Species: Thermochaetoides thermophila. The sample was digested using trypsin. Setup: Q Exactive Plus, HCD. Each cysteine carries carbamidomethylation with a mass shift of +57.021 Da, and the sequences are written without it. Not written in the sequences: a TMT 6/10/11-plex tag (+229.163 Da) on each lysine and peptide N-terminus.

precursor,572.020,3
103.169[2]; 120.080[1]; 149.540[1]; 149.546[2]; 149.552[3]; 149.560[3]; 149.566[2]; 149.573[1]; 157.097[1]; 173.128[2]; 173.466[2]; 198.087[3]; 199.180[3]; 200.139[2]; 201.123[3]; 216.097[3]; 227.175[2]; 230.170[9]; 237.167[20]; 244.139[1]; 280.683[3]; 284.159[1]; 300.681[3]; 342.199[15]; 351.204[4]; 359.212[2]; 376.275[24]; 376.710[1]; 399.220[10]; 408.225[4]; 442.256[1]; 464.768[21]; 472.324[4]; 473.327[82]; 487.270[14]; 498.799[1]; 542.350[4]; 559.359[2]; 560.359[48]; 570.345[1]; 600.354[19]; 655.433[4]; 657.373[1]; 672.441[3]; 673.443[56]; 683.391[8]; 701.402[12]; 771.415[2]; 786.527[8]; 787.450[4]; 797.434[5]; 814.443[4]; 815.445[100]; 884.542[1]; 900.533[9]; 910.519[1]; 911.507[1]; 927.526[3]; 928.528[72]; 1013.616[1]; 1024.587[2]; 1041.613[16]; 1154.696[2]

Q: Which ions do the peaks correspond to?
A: y1 (376.275); y2 (473.327); y2^2 (237.167); y3 (560.359); y3^2 (280.683); y4 (673.443); y5 (786.527); b1 (359.212); b2 (487.270); b3 (600.354); b4 (701.402); b5 (815.445); b6 (928.528); b7 (1041.613); b8 (1154.696); y3-H2O (542.350); y4-H2O (655.433); b4-H2O (683.391); b5-H2O (797.434); b6-H2O (910.519); b6-NH3 (911.507); b7-NH3 (1024.587); a5 (787.450); a6 (900.533); a7 (1013.616); internal LS-CO (173.128); internal TN-H2O (198.087); internal LI-CO (199.180); internal LS (201.123); internal TN (216.097); internal LI (227.175); cleaved tag (230.170)

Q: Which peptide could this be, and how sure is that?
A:
#1 EQLTNLILSPK: 99%

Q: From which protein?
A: non-specific serine/threonine protein kinase (CTHT_0041130, G0SA62, Chaetomium thermophilum), residues 423 to 433.

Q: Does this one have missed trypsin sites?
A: None present.